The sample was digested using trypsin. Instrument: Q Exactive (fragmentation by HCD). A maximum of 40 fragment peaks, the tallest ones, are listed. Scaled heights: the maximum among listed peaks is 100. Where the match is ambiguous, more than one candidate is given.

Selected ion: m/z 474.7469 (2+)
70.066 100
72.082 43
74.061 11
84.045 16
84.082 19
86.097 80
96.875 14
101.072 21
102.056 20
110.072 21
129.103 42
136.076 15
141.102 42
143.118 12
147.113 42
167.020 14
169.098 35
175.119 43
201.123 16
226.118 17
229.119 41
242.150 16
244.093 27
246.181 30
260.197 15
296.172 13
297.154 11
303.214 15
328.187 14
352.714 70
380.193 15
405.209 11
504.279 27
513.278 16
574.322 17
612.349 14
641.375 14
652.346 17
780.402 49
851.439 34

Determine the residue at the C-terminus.
Arginine (R)

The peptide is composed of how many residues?
10 residues.

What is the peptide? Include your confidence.
  PAGATGYGVR | confident

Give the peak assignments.
y1 at 175.119 | y6 at 652.346 | y8 at 780.402 | y9 at 851.439 | b2 at 169.098 | b3 at 226.118 | b4 at 297.154 | b5-H2O at 380.193 | a2 at 141.102 | imm P at 70.066 | imm V at 72.082 | imm T at 74.061 | imm Y at 136.076

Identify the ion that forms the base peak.
m/z 70.066 is due to imm P, that is, the immonium ion of proline.

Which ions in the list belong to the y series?
y1, y6, y8 and y9.